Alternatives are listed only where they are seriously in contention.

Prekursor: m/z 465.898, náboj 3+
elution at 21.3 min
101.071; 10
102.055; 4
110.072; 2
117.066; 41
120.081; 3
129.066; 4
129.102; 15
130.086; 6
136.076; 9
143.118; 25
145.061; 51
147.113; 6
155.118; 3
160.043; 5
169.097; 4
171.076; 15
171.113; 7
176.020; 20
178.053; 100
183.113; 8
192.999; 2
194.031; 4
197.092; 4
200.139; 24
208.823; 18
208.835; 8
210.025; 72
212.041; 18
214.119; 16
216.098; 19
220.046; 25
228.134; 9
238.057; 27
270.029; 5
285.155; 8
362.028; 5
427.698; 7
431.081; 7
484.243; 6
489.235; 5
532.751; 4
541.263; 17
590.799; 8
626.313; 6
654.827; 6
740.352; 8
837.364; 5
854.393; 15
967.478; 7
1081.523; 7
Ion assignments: {"b(2)": 145.061, "a(2)": 117.066, "b(3)": 216.098, "y(8)²⁺": 541.263, "y(6)": 854.393, "y(1)-H2O": 129.102, "imm Y": 136.076, "GAV internal": 228.134, "y(5)": 740.352, "y(9)²⁺": 590.799, "AVN internal": 285.155, "y(7)": 967.478, "y(6)²⁺": 427.698, "y(8)": 1081.523, "y(4)": 626.313, "y(1)-NH3": 130.086, "y(1)": 147.113, "y(11)²⁺": 654.827, "y(7)²⁺": 484.243, "y(6)-NH3": 837.364, "y(8)-NH3²⁺": 532.751}
Peptide: SGAVNLNNC(cam)RYK (firm, 99%)
Modified residues: carbamidomethylation on C9 | Calculated mass: 1394.6725 Da | Neutral mass: 1394.672 Da | Order taken from the database: C9-Y11

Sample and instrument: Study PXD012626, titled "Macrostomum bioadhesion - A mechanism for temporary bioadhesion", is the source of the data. The sample material stems from Macrostomum lignano. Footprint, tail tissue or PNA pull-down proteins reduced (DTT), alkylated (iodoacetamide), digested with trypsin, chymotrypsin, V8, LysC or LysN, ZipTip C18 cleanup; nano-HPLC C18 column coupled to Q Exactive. Proteolysis: trypsin. For these measurements the instrument was Q Exactive and fragmentation was done by HCD.